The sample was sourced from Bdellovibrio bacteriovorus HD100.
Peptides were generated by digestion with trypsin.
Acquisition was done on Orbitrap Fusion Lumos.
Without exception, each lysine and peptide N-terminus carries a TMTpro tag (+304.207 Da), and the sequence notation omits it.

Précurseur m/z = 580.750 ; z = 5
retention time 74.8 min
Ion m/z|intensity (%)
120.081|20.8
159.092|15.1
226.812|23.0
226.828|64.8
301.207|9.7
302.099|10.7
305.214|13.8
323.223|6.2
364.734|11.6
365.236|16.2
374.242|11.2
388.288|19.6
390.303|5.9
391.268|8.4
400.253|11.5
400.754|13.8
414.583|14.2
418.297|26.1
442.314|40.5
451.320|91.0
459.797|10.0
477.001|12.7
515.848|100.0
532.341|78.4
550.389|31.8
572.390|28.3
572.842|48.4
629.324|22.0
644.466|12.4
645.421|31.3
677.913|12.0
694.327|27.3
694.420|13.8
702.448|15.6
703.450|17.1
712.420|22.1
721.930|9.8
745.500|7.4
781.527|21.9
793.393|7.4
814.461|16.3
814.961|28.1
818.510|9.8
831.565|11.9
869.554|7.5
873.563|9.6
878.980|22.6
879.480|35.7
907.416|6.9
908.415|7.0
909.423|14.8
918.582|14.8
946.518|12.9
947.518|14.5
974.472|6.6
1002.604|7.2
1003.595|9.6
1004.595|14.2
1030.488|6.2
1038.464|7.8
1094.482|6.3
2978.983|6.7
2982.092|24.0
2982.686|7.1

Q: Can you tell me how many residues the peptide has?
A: Length: 17 residues.

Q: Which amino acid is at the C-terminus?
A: It is lysine (K).

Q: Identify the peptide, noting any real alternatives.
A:
* ILLHHPEPISADEIFKK (very strong)

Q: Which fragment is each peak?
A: 120.081 (Imm-F), 305.214 (cleaved tag), 390.303 (a1), 391.268 (b4²⁺), 414.583 (b8³⁺), 418.297 (b1), 442.314 (y2²⁺), 451.320 (y1), 459.797 (b5²⁺), 515.848 (y3²⁺), 572.390 (y4²⁺), 572.842 (b7²⁺), 644.466 (b3), 677.913 (b9²⁺), 694.420 (y6²⁺), 712.420 (b10-H2O²⁺), 781.527 (b4), 814.461 (b12²⁺), 814.961 (b12²⁺ iso1), 878.980 (b13²⁺), 879.480 (b13²⁺ iso1), 918.582 (b5)
Looks chimeric with: LNIGEDVEEM[Oxidation]LR (3+), giving 532.341 (b2), 645.421 (b3), 702.448 (b4), 907.416 (y7), 946.518 (b6)